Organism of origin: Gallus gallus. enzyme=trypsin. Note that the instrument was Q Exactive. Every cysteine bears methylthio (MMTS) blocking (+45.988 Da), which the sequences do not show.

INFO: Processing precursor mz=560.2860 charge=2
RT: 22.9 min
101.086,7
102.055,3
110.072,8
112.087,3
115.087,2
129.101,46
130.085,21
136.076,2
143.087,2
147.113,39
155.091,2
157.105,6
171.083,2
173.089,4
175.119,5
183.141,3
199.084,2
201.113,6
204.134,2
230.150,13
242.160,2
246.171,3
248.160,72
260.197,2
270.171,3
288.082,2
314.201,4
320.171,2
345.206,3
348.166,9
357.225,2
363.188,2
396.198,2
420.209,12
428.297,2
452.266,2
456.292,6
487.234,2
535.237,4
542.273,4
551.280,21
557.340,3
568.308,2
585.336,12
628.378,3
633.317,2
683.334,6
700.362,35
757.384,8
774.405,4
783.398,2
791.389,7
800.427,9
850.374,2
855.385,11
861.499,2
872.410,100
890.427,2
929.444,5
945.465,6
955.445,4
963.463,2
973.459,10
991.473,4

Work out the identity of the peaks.
102.06,Imm-E
112.09,Imm-R-NH3
129.10,y1-H2O
130.09,y1-NH3
147.11,y1
230.15,y2-H2O
248.16,y2
288.08,int(DGD)
357.23,b3
363.19,y3
420.21,y4
428.30,a4
456.29,b4
487.23,b9²⁺
535.24,y5
551.28,prec-H2O²⁺
557.34,a5
568.31,b5-NH3
585.34,b5
683.33,b6-NH3
700.36,b6
757.38,b7
850.37,y8
855.39,b8-NH3
872.41,b8
945.47,a9
955.45,b9-H2O
963.46,y9
973.46,b9

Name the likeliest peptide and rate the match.
RISVEDGDTK [very high, 99%]

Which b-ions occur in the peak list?
b3, b4, b5, b6, b7, b8 and b9.

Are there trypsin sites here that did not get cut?
1: after R1.